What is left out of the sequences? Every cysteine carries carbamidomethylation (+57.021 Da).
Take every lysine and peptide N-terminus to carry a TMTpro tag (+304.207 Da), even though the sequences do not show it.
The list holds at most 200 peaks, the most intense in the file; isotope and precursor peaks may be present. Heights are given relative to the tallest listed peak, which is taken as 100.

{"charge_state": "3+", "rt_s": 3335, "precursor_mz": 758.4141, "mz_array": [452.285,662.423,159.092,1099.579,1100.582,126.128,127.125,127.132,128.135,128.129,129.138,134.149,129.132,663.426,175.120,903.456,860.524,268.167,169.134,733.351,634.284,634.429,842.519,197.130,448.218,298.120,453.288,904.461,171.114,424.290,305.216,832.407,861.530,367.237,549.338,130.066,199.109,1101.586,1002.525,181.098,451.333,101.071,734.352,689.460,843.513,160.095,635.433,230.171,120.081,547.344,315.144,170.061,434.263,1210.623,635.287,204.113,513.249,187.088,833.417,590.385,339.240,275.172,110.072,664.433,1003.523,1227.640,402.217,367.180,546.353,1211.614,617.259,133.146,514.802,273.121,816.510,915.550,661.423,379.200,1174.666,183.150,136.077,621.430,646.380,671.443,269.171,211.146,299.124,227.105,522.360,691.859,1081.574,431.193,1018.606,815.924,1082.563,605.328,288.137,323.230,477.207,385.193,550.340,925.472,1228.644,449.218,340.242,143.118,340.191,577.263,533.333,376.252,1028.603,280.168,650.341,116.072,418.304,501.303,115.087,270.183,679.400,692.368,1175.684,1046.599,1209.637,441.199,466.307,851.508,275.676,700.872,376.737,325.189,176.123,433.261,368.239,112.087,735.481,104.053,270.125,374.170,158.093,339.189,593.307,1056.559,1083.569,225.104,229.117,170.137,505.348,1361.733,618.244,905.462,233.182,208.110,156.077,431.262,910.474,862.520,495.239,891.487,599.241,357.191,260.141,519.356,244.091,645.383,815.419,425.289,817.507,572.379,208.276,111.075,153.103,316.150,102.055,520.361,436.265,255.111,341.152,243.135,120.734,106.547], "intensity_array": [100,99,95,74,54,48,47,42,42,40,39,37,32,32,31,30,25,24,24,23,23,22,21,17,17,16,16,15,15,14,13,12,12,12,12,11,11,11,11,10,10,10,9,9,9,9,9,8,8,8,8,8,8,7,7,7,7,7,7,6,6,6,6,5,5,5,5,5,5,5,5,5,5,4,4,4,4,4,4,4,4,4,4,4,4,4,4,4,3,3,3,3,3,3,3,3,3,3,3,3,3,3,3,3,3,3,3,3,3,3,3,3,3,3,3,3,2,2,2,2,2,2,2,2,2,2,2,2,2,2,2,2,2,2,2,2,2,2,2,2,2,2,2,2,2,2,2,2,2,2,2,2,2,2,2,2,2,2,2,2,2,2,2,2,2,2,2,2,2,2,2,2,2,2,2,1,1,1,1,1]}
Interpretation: FPLPTWQPVAVVGEGTDR (prob. 99%)
Mods: only the fixed ones; Elemental formula: C99[13C]7H162N24[15N]2O29; Error: +1.2 ppm; Matched intensity: 80%; Bond coverage: 13 of 17; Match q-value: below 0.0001; Taxon: Mus musculus
Peak identities:
- 175.120: y1 +R
- 448.218: y4 +GTD
- 577.263: y5 +E
- 634.284: y6 +G
- 733.351: y7 +V
- 367.180: y7^2
- 903.456: y9 +AV
- 1002.525: y10 +V
- 1099.579: y11 +P
- 1227.640: y12 +Q
- 452.285: b1 +F
- 549.338: b2 +P
- 662.423: b3 +L
- 860.524: b5 +PT
- 1046.599: b6 +W
- 1174.666: b7 +Q
- 158.093: y1-NH3
- 273.121: y2-NH3
- 374.170: y3-NH3
- 431.193: y4-NH3
- 617.259: y6-NH3
- 1081.574: y11-H2O
- 1209.637: y12-H2O
- 1210.623: y12-NH3
- 842.519: b5-H2O
- 424.290: a1
- 634.429: a3
- 1018.606: a6
- 143.118: VA-CO internal
- 169.134: PV-CO internal
- 171.114: VA internal
- 181.098: PT-H2O internal
- 183.150: PL-CO internal
- 197.130: PV internal
- 199.109: PT internal
- 211.146: PL internal
- 260.141: TW-CO internal
- 268.167: PVA internal
- 270.125: TW-H2O internal
- 270.183: VAV internal
- 288.137: TW internal
- 315.144: WQ internal
- 325.189: QPV internal
- 367.237: PVAV internal
- 466.307: PVAVV internal
- 513.249: PTWQ internal
- 101.071: imm Q
- 102.055: imm E
- 112.087: imm R-NH3
- 120.081: imm F
- 159.092: imm W
- 305.216: whole tag
- 126.128: tag reporter
- 127.125: tag reporter
- 127.132: tag reporter
- 128.129: tag reporter
- 128.135: tag reporter
- 129.132: tag reporter
- 129.138: tag reporter
- 133.146: tag reporter
- 134.149: tag reporter
- 160.095: imm W 13C
- 170.137: PV-CO internal 13C
- 176.123: y1 13C
- 269.171: PVA internal 13C
- 316.150: WQ internal 13C
- 368.239: PVAV internal 13C
- 425.289: a1 13C
- 449.218: y4 13C
- 453.288: b1 13C
- 550.340: b2 13C
- 635.287: y6 13C
- 635.433: a3 13C
- 663.426: b3 13C
- 664.433: b3 13C2
- 734.352: y7 13C
- 861.530: b5 13C
- 904.461: y9 13C
- 905.462: y9 13C2
- 1003.523: y10 13C
- 1100.582: y11 13C
- 1101.586: y11 13C2
- 1228.644: y12 13C

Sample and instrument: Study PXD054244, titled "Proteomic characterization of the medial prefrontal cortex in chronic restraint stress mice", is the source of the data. Origin (species): Mus musculus. The sample: material: medial prefrontal cortex. The peptides result from digestion with trypsin. The instrument used was Orbitrap Fusion Lumos.